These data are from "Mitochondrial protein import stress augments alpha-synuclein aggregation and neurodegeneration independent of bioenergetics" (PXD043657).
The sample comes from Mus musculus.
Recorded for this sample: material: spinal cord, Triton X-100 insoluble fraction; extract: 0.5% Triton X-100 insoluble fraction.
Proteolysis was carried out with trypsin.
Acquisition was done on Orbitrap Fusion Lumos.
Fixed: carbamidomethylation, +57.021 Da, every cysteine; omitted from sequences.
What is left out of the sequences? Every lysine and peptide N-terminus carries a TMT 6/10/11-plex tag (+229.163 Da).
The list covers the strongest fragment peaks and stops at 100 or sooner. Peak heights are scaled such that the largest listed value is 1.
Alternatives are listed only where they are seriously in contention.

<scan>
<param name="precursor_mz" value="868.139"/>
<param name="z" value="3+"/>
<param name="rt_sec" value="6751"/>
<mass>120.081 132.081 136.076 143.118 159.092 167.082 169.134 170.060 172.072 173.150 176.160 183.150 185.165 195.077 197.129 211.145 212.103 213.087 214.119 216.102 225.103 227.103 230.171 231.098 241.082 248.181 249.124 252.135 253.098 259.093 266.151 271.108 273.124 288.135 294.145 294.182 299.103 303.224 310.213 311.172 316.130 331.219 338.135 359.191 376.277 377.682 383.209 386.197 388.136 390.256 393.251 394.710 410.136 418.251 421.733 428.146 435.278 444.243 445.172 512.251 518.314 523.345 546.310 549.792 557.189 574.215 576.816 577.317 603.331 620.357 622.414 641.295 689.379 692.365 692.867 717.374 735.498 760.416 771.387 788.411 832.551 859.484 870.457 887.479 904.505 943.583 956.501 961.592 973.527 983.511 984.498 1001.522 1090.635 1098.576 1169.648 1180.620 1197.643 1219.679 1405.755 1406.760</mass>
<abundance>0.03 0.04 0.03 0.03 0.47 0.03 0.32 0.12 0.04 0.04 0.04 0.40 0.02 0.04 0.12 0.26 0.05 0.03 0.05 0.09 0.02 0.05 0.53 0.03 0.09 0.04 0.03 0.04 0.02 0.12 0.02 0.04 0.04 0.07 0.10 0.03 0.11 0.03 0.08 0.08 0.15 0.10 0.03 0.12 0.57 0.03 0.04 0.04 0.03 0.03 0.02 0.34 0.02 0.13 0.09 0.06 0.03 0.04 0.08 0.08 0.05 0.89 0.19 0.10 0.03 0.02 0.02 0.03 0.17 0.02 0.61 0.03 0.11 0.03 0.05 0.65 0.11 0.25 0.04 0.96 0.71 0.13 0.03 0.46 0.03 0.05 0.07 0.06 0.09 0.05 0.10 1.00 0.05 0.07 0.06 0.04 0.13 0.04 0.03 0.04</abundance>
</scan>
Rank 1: TSQGNAVNPVWEEEPIVFK (prob. 99%)
Modified residues: only the fixed ones | Elemental formula: C113[13C]8H186N26[15N]2O35 | Bond coverage: 18 of 18 | Observed mass: 2601.395 Da | Order not shown by the fragments: none
Peak annotations: 120.08 (imm. F), 159.09 (imm. W), 169.13 (internal-PV-CO), 172.07 (internal-GN), 183.15 (internal-PI-CO), 197.13 (internal-PV), 211.15 (internal-PI), 212.10 (internal-NP), 214.12 (internal-VN), 227.10 (internal-EP), 230.17 (intact tag), 231.10 (internal-EE-CO), 241.08 (internal-EE-H2O), 259.09 (internal-EE), 288.14 (internal-WE-CO), 303.22 (a(1)), 310.21 (internal-PIV), 311.17 (internal-VNP), 316.13 (internal-WE), 331.22 (b(1)), 376.28 (y(1)), 383.21 (internal-PVW), 388.14 (internal-EEE), 390.26 (a(2)), 418.25 (b(2)), 445.17 (internal-WEE), 512.25 (internal-PVWE), 518.31 (a(3)), 523.35 (y(2)), 546.31 (b(3)), 574.22 (internal-WEEE), 603.33 (b(4)), 622.41 (y(3)), 641.30 (internal-PVWEE), 689.38 (a(5)), 717.37 (b(5)), 735.50 (y(4)), 760.42 (a(6)), 771.39 (b(6)-NH3), 788.41 (b(6)), 832.55 (y(5)), 859.48 (a(7)), 870.46 (b(7)-NH3), 887.48 (b(7)), 943.58 (y(6)-H2O), 961.59 (y(6)), 973.53 (a(8)), 983.51 (b(8)-H2O), 984.50 (b(8)-NH3), 1001.52 (b(8)), 1090.64 (y(7)), 1098.58 (b(9)), 1169.65 (a(10)), 1180.62 (b(10)-NH3), 1197.64 (b(10)), 1219.68 (y(8)), 1405.76 (y(9)), 1406.76 (y(9) isotope)